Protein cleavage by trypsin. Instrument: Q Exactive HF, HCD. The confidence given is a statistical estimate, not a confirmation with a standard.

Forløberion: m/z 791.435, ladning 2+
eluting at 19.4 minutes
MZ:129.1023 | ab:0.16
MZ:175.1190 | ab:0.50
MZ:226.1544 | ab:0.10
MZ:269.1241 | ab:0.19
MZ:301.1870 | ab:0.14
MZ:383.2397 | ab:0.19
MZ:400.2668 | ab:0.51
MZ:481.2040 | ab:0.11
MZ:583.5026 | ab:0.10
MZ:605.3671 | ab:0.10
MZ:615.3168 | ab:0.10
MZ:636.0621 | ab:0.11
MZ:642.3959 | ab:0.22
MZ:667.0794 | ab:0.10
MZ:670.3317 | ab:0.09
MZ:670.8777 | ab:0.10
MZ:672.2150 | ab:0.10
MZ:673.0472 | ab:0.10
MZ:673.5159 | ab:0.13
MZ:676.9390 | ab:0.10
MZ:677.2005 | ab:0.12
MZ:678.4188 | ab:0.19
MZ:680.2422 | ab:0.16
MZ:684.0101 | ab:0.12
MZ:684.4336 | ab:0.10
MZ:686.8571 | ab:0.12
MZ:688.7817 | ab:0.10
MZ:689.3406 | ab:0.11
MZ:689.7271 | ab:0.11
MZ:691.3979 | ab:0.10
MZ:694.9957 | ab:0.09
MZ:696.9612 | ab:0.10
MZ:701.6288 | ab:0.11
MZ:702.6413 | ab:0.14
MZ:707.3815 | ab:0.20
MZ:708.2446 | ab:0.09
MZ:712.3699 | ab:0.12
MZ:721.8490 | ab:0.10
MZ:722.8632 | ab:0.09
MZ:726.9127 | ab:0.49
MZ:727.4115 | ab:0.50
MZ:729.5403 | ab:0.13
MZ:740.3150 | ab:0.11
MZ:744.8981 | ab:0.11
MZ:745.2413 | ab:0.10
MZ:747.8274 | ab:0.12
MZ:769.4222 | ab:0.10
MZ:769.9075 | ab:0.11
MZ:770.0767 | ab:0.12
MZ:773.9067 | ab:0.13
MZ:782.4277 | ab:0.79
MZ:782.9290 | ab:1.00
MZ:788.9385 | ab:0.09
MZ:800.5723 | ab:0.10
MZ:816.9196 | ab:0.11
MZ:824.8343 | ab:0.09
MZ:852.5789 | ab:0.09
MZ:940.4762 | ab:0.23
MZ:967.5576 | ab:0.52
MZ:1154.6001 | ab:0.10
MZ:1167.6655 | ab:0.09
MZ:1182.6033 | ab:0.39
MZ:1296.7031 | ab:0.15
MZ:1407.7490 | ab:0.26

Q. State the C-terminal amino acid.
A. Arginine, i.e. R.

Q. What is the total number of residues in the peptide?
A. Length: 13 residues.

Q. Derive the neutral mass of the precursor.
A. 1580.855 Da, obtained as 2 × (m/z − 1.00728).

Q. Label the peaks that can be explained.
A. 175.1190 [y(1)], 400.2668 [y(3)], 642.3959 [y(5)], 967.5576 [y(8)], 1167.6655 [y(10)], 1296.7031 [y(11)], 726.9127 [y(12)²⁺], 615.3168 [b(5)], 712.3699 [b(6)], 940.4762 [b(8)], 1182.6033 [b(10)], 1407.7490 [b(12)], 383.2397 [y(3)-NH3], 269.1241 [b(2)-NH3], 1154.6001 [a(10)], 782.4277 [precursor-H2O²⁺], 782.9290 [precursor-NH3²⁺], 226.1544 [int PK], 727.4115 [y(12)²⁺+i]

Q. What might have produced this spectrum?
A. ERETVPVELEPKR
Confidence in the match: very strong, 99%
Next best: none in contention